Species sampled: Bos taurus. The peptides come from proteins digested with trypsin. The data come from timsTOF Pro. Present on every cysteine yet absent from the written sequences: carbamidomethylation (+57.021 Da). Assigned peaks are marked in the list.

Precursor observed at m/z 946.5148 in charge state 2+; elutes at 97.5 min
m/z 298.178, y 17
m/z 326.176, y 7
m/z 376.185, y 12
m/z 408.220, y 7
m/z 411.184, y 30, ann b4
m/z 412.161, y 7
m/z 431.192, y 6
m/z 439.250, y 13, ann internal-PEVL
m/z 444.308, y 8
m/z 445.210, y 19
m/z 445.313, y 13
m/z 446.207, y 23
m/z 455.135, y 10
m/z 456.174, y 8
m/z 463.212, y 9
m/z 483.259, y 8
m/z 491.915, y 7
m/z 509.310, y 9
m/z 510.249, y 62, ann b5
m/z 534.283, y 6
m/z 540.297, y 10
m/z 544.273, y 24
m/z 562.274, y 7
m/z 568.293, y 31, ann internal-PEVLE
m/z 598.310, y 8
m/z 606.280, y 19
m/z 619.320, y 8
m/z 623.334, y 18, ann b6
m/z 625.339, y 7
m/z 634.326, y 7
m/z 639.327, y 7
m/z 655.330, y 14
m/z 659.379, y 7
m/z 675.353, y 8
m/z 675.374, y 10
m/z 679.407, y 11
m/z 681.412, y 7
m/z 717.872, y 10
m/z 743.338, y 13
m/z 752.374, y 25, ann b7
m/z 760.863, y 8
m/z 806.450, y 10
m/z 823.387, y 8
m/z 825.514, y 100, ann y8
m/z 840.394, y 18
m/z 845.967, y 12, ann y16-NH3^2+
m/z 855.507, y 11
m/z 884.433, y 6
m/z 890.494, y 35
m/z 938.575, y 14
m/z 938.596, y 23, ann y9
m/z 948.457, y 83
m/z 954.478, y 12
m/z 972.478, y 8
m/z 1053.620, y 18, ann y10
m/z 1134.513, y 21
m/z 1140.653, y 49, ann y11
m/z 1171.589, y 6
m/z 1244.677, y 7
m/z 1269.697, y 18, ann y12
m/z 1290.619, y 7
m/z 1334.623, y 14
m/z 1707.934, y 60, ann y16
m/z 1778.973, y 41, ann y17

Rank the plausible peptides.
(+42.01)-AAPEVLESDLPNAVALLK
Probability: 0.99
Lower-ranked matches: none in contention